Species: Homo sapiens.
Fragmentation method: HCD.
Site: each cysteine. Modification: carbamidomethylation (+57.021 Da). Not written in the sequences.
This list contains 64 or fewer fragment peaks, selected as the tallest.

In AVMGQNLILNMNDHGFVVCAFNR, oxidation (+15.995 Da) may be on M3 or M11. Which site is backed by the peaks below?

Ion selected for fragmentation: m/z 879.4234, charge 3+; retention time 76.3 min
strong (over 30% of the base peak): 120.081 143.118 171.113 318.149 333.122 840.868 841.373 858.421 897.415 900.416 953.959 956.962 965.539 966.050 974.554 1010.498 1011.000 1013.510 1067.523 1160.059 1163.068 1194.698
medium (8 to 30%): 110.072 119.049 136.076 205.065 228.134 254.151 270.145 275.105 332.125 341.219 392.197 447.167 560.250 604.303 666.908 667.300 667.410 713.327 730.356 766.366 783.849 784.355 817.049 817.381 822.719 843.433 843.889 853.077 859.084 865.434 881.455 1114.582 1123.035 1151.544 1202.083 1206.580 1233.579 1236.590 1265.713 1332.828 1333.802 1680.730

For y15 2+ at 897.415, y16 2+ at 953.959 and y20 2+ at 1160.059, M3 gives a match and placement on M11 gives none. The peptide is AVM(+15.99)GQNLILNMNDHGFVVCAFNR; the site is M3.

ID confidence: confident
Annotated peaks:
* 897.415 = y15 2+
* 953.959 = y16 2+
* 1160.059 = y20 2+
* 143.118 = a2
* 171.113 = b2
* 318.149 = b3
* 1067.523 = y18 2+
* 1011.000 = y17 2+ 13C
* 841.373 = y14 2+ 13C
* 1010.498 = y17 2+
* 120.081 = immonium F
* 333.122 = internal M(+15.99)GQ
* 840.868 = y14 2+
* 822.719 = y21 3+
* 1233.579 = y21 2+
* 667.300 = y5
* 730.356 = b7
* 784.355 = y13 2+ 13C
* 766.366 = y6
* 1151.544 = y20-NH3 2+
* 1206.580 = y10
* 447.167 = internal M(+15.99)GQN
* 713.327 = b7-NH3
* 865.434 = y7
* 843.433 = b8
* 228.134 = internal NL
* 110.072 = immonium H
* 254.151 = b3-CH4SO
* 783.849 = y13 2+
* 205.065 = internal M(+15.99)G
* 1680.730 = y14
* 341.219 = internal NLI
* 1123.035 = y19-NH3 2+